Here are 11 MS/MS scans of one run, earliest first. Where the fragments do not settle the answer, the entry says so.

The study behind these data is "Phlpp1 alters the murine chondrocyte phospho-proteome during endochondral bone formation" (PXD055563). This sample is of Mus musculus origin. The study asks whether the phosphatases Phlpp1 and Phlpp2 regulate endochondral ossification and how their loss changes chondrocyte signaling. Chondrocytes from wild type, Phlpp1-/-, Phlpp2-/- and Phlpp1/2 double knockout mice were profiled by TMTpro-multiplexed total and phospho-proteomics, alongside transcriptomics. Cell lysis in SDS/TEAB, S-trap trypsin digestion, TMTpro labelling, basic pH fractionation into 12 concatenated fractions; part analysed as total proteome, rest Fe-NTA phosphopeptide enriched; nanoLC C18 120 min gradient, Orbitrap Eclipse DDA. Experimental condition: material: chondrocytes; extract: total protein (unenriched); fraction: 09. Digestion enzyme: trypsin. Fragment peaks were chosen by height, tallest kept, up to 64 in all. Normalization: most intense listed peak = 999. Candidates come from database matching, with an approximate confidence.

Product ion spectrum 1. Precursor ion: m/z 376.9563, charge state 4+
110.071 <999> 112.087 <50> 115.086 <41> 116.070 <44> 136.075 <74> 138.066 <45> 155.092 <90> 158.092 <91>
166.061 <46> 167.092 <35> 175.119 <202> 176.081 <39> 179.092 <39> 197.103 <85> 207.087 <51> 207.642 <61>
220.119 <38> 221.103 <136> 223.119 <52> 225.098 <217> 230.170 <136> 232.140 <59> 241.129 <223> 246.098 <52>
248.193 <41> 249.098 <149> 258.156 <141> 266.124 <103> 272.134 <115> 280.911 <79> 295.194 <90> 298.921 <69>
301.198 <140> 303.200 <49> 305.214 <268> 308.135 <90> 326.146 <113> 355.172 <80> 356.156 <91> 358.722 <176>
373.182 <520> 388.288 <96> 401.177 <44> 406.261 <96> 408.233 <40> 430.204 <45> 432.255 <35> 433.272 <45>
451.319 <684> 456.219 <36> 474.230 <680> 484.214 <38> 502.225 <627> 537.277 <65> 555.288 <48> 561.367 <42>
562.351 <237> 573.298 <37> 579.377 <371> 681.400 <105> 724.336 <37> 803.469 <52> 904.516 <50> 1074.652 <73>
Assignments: 110.071: imm H, 451.319: y1+, 474.230: a4+, 502.225: b4+, 373.182: b3+, 579.377: y2+, 305.214: cleaved tag, 562.351: y2-NH3+, 241.129: b2-NH3+, 225.098: internal-SH, 358.722: y3++, 258.156: b2+, 272.134: internal-RD, 326.146: internal-TSH, 266.124: internal-HQ, 356.156: b3-NH3+, 308.135: internal-TSH-H2O, 197.103: internal-SH-CO, 355.172: b3-H2O+, 803.469: y4+, 207.087: internal-SH-H2O, 904.516: y5+, 112.087: imm R-NH3, 401.177: internal-RDE, 561.367: y2-H2O+, 484.214: b4-H2O+
Plausible peptides:
  TRDEVTSHQK(tmtpro) (firm, 99%)

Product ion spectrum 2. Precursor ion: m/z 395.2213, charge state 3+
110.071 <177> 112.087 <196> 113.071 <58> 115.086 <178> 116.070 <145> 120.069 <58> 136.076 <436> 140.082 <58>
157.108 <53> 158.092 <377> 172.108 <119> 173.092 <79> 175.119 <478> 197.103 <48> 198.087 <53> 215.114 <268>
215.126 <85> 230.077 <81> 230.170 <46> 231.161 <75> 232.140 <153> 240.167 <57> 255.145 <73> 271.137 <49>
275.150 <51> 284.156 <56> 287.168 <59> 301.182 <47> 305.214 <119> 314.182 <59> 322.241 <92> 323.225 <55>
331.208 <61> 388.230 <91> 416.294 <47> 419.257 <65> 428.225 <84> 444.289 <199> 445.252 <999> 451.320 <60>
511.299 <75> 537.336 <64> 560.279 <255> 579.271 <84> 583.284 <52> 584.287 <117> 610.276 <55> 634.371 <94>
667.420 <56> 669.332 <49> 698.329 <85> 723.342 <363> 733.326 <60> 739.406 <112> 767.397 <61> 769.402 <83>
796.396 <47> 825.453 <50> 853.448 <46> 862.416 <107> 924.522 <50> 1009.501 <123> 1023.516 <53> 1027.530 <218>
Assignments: 445.252: y5+, 175.119: y1+, 136.076: imm Y, 158.092: y1-NH3+, 723.342: y7+, 215.114: y2-NH3+, 560.279: y6+, 112.087: imm R-NH3, 232.140: y2+, 305.214: cleaved tag, 739.406: b3+, 388.230: y4+, 428.225: y5-NH3+, 230.077: internal-N(deam)GG, 231.161: b1++, 331.208: y3+, 314.182: y3-NH3+, 157.108: y1-H2O+, 825.453: a5+, 853.448: b5+
Plausible peptides:
  (tmtpro)-RYN(deam)GGVGR (firm, 99%)

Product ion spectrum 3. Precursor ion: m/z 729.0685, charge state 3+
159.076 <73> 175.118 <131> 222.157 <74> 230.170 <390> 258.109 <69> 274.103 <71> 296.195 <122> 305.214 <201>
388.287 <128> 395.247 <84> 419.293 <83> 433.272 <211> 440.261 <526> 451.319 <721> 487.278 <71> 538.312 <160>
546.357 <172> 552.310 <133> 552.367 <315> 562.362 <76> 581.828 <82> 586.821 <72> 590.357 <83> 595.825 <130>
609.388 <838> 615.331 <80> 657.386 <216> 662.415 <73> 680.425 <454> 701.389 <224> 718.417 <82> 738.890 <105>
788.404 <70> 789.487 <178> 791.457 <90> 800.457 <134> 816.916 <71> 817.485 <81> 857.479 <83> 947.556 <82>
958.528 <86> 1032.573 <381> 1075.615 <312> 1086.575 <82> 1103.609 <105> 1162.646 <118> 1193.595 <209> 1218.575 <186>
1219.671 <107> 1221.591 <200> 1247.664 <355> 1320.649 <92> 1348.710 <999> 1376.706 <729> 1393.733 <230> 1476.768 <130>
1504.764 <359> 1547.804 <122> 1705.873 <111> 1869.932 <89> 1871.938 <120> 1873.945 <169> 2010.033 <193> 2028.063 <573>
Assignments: 1348.710: a11+, 609.388: y3+, 1376.706: b11+, 451.319: y1+, 680.425: y4+, 1032.573: b7+, 1504.764: b12+, 1247.664: b10+, 552.367: y2+, 1075.615: a8+, 701.389: b3-NH3+, 305.214: cleaved tag, 789.487: a4+, 800.457: b4-NH3+, 552.310: b8++, 1476.768: a12+, 595.825: b9++, 296.195: y3-H2O++, 1705.873: y15-H2O+, 1219.671: a10+, 1103.609: b8+, 791.457: y5-NH3+, 958.528: b6-NH3+, 590.357: b2+, 857.479: b5-NH3+, 718.417: b3+, 1086.575: b8-NH3+, 817.485: b4+, 615.331: b10-H2O++, 562.362: a2+, 159.076: internal-GT, 662.415: y4-H2O+, 586.821: b9-H2O++, 274.103: internal-SGE, 816.916: b14++, 788.404: b13++, 258.109: internal-EQ
Plausible peptides:
  (tmtpro)-REQVGTGASGEQAGTK(tmtpro) selected as M+1 (firm, 99%)

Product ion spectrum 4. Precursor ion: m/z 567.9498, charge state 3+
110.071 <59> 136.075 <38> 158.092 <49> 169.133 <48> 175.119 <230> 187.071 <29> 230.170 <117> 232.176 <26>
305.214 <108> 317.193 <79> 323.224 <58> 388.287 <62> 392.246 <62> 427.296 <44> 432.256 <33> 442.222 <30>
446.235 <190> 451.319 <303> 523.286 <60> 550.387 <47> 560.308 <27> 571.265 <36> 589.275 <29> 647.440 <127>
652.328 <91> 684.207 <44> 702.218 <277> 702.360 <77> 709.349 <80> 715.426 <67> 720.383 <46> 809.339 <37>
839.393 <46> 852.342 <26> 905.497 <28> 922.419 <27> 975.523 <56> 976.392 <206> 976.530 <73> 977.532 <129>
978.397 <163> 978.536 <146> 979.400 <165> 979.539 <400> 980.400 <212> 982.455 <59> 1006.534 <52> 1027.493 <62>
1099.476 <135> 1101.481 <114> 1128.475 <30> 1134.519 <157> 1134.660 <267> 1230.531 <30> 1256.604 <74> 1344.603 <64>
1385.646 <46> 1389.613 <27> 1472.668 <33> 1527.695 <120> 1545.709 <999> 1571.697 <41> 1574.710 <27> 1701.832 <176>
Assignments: 175.119: y1+, 446.235: y4+, 1701.832: precursor+, 305.214: cleaved tag, 317.193: y3+, 1256.604: b10+, 982.455: y10+, 158.092: y1-NH3+, 1385.646: b11+, 720.383: b4+, 852.342: y9-NH3+
Plausible peptides:
  (tmtpro)-AQSELSGAADEAAR with a sodium ion in place of a proton (+21.982 Da) (unlocalised) (tentative, 40%)

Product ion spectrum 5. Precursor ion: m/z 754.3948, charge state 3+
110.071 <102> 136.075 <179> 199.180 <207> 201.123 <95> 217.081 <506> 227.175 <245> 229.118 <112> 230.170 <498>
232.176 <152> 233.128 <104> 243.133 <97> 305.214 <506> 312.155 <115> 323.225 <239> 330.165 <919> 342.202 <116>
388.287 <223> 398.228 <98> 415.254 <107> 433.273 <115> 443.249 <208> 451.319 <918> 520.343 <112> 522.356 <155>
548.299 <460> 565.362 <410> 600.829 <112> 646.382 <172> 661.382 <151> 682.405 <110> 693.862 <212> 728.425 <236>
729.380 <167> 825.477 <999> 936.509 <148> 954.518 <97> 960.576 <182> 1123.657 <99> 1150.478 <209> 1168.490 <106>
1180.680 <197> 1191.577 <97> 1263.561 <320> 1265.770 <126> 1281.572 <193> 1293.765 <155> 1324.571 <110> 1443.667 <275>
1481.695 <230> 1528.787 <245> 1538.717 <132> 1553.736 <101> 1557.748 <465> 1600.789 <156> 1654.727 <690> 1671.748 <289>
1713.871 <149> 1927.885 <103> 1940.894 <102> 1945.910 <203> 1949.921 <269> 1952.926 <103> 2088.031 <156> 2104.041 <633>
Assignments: 451.319: y1+, 305.214: cleaved tag, 548.299: b2+, 1481.695: b11+, 1600.789: y12+, 661.382: b3+, 1713.871: y13+, 433.273: b1+
Plausible peptides:
  (tmtpro)-QDLPNAMNAAEITDK(tmtpro) plus a sodium ion in place of a proton (+21.982 Da), site not determined (speculative, 35%)

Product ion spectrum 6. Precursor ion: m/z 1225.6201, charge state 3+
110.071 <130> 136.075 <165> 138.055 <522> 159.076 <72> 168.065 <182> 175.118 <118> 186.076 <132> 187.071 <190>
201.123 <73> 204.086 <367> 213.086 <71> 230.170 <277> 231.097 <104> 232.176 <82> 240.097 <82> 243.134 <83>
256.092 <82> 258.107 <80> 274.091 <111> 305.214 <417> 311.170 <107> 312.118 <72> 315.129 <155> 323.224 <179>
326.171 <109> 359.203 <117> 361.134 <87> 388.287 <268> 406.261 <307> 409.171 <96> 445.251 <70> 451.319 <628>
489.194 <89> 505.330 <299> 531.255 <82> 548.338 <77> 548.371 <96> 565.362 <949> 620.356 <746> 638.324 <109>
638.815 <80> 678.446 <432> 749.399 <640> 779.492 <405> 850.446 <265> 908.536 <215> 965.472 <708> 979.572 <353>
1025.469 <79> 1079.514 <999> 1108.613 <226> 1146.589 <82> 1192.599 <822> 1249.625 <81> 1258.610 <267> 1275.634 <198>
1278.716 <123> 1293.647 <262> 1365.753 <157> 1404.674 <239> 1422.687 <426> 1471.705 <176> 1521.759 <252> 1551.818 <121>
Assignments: 1079.514: b7+, 565.362: y2+, 1192.599: b8+, 620.356: b3+, 965.472: b6+, 749.399: b4+, 451.319: y1+, 678.446: y3+, 1422.687: b10+, 305.214: cleaved tag, 779.492: y4+, 979.572: y6+, 406.261: b1+, 505.330: b2+, 850.446: b5+, 1293.647: b9+, 1521.759: b11+, 1404.674: b10-H2O+, 1108.613: y7+, 908.536: y5+, 1275.634: b9-H2O+, 187.071: internal-GE, 1365.753: y10+, 315.129: internal-GEQ, 1278.716: y9+, 1551.818: y12+, 231.097: internal-ET, 361.134: internal-SSGE, 243.134: internal-LE, 240.097: internal-EQ-H2O, 258.107: internal-EQ, 548.338: y2-NH3+, 159.076: internal-AS, 213.086: internal-ET-H2O
Plausible peptides:
  (tmtpro)-TVDETDNLTEVSSGEQLDASGLEAETLNK(tmtpro) selected as M+1 (firm, 99%)

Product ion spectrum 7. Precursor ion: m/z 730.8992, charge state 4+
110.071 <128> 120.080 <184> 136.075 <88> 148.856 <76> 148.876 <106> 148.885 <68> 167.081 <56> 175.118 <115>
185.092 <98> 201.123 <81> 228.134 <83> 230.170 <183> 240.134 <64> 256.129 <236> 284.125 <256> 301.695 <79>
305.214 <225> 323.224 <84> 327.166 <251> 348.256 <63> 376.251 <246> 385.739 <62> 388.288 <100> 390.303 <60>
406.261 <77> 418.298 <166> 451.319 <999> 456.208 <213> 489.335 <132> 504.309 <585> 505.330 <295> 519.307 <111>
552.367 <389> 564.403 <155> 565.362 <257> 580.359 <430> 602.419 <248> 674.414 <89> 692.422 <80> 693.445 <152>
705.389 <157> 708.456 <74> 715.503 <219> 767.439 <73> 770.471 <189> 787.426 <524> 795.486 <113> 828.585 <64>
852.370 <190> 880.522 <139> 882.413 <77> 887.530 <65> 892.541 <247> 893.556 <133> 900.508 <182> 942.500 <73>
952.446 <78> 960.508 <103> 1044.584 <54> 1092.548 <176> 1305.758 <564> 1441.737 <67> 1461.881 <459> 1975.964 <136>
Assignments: 451.319: y1+, 504.309: b2+, 787.426: b5+, 552.367: y2+, 284.125: internal-PAD, 892.541: y6+, 376.251: b1+, 305.214: cleaved tag, 120.080: imm F, 900.508: b6+, 110.071: imm H, 795.486: y5+, 708.456: y4+, 348.256: a1+
Plausible peptides:
  (tmtpro)-AQPADLLEM(ox)LDFHNLPSGVTK(tmtpro) (fair, 70%)
  (tmtpro)-AQPADLLEMLDFH(ox)NLPSGVTK(tmtpro) (speculative, 20%)
Same sequence; the site is what is uncertain.

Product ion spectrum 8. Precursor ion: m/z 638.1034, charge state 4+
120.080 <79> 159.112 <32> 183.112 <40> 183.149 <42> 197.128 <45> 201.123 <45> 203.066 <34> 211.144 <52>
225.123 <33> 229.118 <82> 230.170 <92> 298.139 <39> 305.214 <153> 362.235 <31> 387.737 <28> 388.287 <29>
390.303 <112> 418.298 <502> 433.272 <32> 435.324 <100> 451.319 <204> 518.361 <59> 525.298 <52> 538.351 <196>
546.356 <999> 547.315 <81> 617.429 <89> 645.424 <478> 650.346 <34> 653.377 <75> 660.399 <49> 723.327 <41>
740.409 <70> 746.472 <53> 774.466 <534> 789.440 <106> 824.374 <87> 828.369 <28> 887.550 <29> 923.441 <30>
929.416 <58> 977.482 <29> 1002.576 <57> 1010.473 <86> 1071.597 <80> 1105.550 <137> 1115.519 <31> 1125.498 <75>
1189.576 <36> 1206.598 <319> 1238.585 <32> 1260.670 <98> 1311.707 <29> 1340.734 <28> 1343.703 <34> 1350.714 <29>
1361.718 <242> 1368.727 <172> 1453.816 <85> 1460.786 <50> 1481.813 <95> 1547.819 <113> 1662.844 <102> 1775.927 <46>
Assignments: nothing assigned
Plausible peptides: no confident match

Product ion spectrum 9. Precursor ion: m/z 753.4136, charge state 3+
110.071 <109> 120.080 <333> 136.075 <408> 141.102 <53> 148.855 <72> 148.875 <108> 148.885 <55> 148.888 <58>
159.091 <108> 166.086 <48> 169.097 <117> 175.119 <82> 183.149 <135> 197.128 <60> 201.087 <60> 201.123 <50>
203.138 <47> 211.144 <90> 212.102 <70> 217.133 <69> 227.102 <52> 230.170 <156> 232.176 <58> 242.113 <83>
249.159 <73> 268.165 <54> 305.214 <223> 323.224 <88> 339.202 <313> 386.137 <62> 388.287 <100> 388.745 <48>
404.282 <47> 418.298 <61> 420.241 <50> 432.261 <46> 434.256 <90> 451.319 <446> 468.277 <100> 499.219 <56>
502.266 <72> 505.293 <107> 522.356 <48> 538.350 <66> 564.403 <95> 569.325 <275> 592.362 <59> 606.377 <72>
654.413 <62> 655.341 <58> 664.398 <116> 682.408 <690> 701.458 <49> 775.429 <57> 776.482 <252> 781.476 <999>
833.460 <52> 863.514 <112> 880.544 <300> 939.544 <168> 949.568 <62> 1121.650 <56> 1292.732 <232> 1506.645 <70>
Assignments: 781.476: b4+, 682.408: b3+, 136.075: imm Y, 339.202: internal-PLQ, 880.544: b5+, 569.325: b2+, 305.214: cleaved tag, 664.398: b3-H2O+, 468.277: b1+, 502.266: internal-PLQY, 654.413: a3+, 949.568: b6-H2O+, 775.429: y7+, 1121.650: b8-H2O+, 203.138: y2+
Plausible peptides:
  (tmtpro)-YTIVVSATASDAAPLQYLA (good, 90%)

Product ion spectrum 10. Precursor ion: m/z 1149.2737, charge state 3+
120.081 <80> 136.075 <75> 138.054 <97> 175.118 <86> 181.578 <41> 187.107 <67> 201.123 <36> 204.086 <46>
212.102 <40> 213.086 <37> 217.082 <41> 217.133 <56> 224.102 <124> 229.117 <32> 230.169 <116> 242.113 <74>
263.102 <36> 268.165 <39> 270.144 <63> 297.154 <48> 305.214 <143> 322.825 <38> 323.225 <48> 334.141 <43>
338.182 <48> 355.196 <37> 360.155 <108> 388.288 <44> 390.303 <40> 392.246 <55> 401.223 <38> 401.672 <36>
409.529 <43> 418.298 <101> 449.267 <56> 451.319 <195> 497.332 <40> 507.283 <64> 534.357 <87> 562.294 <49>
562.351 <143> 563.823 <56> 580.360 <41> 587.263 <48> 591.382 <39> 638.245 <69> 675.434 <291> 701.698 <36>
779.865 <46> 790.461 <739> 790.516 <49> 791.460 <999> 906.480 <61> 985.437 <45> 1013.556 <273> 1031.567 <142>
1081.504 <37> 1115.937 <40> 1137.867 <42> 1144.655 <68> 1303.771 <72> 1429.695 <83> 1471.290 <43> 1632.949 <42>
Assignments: 791.460: y4+, 790.461: b5+, 675.434: b4+, 1013.556: b8-H2O+, 451.319: y1+, 305.214: cleaved tag, 562.351: b3+, 1031.567: b8+, 224.102: internal-PGS-H2O, 360.155: internal-PFD, 534.357: a3+, 120.081: imm F, 136.075: imm Y, 242.113: internal-PGS, 638.245: internal-PFDYD, 1144.655: b9+, 187.107: internal-VS, 906.480: y5+, 449.267: b2+, 392.246: b1+, 334.141: internal-SVM(ox), 580.360: y2+, 212.102: internal-PN, 213.086: internal-DP, 355.196: internal-PGSI, 263.102: internal-FD, 201.123: internal-SI, 229.117: internal-ID
Plausible peptides:
  (tmtpro)-SGIIDPGSIVTVSVM(ox)LQPFDYDPNEK(tmtpro) (fair, 70%)
  (tmtpro)-SGIIDPGSIVTVSVMLQP(ox)FDYDPNEK(tmtpro) (speculative, 20%)
Same sequence; the site is what is uncertain.

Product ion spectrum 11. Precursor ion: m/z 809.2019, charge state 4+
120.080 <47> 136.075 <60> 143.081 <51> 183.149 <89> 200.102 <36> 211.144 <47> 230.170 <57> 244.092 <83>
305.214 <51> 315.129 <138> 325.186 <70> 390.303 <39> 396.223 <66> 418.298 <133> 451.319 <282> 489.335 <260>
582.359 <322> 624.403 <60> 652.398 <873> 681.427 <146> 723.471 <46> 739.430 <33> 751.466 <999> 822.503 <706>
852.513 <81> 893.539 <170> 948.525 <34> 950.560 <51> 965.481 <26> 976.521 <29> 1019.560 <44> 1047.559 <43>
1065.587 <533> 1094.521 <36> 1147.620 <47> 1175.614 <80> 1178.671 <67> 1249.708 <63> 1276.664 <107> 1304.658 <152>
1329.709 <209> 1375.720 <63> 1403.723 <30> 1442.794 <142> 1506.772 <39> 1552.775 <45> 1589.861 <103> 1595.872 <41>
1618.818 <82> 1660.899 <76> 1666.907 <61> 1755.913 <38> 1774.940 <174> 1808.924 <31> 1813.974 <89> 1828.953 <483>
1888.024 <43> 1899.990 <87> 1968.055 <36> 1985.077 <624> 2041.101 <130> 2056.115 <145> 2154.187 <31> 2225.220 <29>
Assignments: nothing assigned
Plausible peptides: no reliable match